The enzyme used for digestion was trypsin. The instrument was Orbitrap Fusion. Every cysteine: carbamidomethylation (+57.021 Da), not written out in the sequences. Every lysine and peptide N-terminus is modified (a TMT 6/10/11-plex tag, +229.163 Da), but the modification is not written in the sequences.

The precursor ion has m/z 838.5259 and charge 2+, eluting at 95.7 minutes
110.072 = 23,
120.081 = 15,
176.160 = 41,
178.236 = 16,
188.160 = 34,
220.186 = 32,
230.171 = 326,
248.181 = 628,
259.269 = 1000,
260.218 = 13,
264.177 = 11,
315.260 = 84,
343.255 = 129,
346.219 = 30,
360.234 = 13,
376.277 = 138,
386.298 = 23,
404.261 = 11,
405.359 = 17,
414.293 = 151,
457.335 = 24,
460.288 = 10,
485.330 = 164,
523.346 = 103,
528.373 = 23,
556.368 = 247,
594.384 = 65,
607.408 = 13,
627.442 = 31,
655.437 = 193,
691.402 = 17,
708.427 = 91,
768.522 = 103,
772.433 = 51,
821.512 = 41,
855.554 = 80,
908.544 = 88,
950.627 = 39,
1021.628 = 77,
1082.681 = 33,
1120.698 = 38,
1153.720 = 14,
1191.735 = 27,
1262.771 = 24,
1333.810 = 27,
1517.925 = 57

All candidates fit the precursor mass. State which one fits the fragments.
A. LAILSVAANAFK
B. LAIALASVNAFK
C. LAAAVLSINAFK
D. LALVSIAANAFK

C (LAAAVLSINAFK). Matching the b and y ions to the spectrum gives 10 for A, 10 for B, 20 for C and 10 for D.

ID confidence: 0.99
Identified fragments: 120.081 F immonium | 230.171 intact tag | 315.260 a1 | 343.255 b1 | 376.277 y1 | 386.298 a2 | 414.293 b2 | 457.335 a3 | 485.330 b3 | 523.346 y2 | 528.373 a4 | 556.368 b4 | 594.384 y3 | 627.442 a5 | 655.437 b5 | 691.402 y4-NH3 | 708.427 y4 | 768.522 b6 | 821.512 y5 | 855.554 b7 | 908.544 y6 | 950.627 b8-H2O | 1021.628 y7 | 1082.681 b9 | 1120.698 y8 | 1153.720 b10 | 1191.735 y9 | 1262.771 y10 | 1333.810 y11